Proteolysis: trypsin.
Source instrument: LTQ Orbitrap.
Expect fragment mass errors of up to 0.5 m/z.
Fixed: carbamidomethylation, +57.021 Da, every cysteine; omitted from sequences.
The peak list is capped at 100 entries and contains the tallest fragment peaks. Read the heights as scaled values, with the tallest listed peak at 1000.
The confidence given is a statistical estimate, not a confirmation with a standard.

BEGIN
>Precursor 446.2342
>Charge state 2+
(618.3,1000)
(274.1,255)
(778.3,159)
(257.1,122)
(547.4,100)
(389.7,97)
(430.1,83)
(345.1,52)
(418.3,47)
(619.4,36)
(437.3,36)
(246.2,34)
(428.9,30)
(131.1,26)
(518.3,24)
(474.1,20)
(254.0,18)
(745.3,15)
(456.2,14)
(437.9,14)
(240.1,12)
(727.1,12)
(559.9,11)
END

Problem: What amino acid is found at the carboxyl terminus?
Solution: Lysine, written K.

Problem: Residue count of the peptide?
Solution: Peptide length = 8 residues.

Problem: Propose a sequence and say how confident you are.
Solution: LCAESALK (prob. 0.99)

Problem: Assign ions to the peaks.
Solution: 418.3 -> y4, 547.4 -> y5 +E, 618.3 -> y6 +A, 778.3 -> y7 +C, 389.7 -> y7 2+, 274.1 -> b2 +LC, 345.1 -> b3 +A, 474.1 -> b4 +E, 745.3 -> b7 +SAL, 257.1 -> b2-NH3, 456.2 -> b4-H2O, 246.2 -> a2, 437.3 -> parent-H2O 2+, 619.4 -> y6 M+1

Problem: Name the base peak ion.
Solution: Assignment for m/z 618.3: y6, i.e. the last 6 residues (AESALK), charge 1+.

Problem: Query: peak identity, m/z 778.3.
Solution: m/z 778.3 represents y7, namely the last 7 residues (CAESALK), charge 1+.

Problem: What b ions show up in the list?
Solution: b2, b3, b4 and b7.

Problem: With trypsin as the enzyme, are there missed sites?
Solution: None were missed.